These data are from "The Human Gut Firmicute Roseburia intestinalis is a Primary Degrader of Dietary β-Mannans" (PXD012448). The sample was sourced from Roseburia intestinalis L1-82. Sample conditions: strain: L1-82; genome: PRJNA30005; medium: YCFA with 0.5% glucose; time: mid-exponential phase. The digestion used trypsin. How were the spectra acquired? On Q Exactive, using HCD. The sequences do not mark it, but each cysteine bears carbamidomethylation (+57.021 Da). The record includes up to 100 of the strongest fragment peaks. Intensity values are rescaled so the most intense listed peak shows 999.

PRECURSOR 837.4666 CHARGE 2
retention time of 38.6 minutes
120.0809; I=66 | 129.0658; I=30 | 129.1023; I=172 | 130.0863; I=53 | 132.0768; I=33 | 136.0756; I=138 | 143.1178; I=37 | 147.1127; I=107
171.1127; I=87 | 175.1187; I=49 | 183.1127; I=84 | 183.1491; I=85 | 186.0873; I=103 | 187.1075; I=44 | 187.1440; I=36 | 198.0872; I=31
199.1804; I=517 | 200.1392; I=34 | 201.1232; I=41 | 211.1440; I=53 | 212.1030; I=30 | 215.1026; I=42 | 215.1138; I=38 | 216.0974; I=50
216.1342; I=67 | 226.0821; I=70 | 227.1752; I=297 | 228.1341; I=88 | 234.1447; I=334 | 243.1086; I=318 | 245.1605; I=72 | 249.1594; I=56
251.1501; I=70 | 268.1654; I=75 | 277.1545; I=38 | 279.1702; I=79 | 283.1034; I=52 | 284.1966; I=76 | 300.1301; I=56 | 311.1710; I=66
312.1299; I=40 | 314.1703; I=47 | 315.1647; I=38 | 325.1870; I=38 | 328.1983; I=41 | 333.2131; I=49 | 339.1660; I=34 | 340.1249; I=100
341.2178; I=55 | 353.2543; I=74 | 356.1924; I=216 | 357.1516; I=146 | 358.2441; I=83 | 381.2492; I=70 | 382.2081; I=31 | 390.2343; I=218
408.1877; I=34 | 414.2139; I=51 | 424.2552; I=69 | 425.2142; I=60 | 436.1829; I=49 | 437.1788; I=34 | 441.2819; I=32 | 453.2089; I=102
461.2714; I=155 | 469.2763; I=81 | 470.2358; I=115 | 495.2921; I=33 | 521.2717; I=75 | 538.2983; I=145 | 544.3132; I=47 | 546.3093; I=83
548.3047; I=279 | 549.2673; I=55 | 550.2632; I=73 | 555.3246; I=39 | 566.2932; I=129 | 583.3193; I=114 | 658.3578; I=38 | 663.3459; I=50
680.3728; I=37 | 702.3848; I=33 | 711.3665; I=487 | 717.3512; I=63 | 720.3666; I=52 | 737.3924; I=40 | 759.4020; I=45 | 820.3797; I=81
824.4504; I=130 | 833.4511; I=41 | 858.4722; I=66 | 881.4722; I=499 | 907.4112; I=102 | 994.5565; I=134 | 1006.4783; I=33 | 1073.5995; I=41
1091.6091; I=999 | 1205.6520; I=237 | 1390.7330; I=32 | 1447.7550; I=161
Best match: ILGGQNPLGIYSAGVSK (confidence 99%)
Calculated monoisotopic mass: 1672.9148 Da
Error: +2.3 ppm
Share of listed intensity explained: 75%
Backbone bonds with an ion: 15 of 16
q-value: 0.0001
Residues whose order the peaks leave open: none
Annotation: 129.0658 is int(AG), 129.1023 is y1-H2O, 130.0863 is y1-NH3, 136.0756 is Imm-Y, 143.1178 is int(LG-CO), 147.1127 is y1, 171.1127 is int(LG), 183.1491 is int(PL-CO), 186.0873 is int(GQ), 187.1075 is int(VS), 198.0872 is int(SAG-H2O), 199.1804 is a2, 211.1440 is int(PL), 212.1030 is int(NP), 215.1138 is int(QN-CO), 216.0974 is int(SAG), 216.1342 is y2-H2O, 227.1752 is b2, 228.1341 is int(LGG), 234.1447 is y2, 243.1086 is int(QN), 249.1594 is int(IY-CO), 268.1654 is int(PLG), 277.1545 is int(IY), 284.1966 is b3, 300.1301 is int(GQN), 315.1647 is int(SAGV), 325.1870 is int(NPL), 333.2131 is y3, 341.2178 is b4, 356.1924 is int(LGGQ), 357.1516 is int(GGQN), 381.2492 is int(PLGI), 382.2081 is int(NPLG), 390.2343 is y4, 441.2819 is a5, 461.2714 is y5, 469.2763 is b5, 544.3132 is int(PLGIY), 546.3093 is y11 2+, 548.3047 is y6, 555.3246 is a6, 566.2932 is b6-NH3, 583.3193 is b6, 658.3578 is y13-H2O 2+, 663.3459 is b7-NH3, 680.3728 is b7, 711.3665 is y7, 824.4504 is y8, 833.4511 is b9-NH3, 881.4722 is y9, 994.5565 is y10, 1073.5995 is y11-H2O, 1091.6091 is y11, 1205.6520 is y12, 1390.7330 is y14, 1447.7550 is y15